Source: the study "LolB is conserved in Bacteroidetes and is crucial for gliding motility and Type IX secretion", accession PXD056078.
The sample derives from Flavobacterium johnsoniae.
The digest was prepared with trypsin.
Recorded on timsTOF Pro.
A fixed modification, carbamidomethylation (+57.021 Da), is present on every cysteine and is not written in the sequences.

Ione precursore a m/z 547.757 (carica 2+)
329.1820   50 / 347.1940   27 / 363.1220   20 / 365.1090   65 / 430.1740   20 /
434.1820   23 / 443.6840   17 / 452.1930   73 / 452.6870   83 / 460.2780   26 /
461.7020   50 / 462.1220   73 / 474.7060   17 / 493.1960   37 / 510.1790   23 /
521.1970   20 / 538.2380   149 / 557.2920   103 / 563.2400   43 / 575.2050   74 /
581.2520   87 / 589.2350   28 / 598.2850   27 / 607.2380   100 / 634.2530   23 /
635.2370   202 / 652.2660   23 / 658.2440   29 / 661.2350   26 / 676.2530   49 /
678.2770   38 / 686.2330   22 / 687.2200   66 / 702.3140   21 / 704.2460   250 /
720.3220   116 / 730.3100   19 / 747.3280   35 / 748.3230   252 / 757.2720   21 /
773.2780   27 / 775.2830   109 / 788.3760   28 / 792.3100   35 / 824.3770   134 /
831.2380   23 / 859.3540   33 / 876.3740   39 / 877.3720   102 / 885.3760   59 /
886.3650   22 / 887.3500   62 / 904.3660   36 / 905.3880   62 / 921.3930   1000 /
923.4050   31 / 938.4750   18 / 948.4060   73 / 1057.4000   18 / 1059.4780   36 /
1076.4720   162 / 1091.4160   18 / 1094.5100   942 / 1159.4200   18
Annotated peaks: y3 +EAK (347.1940), y4 +L (460.2780), y7 +PE[Cation:Al]N (824.3770), b5 (521.1970), b6 +N (635.2370), b7 +L (748.3230), b8 +E (877.3720), b9 +A (948.4060), y3-H2O (329.1820), y5-NH3 (557.2920), y8-NH3 (921.3930), b7-H2O (730.3100), b8-H2O (859.3540), precursor (1094.5100), int(E[Cation:Al]NLE) (510.1790)
Possible identities:
1. GVNPENLEAK, carrying an aluminium ion in place of three protons (+23.958 Da) at an undetermined site, probability 90%
Species: Flavobacterium johnsoniae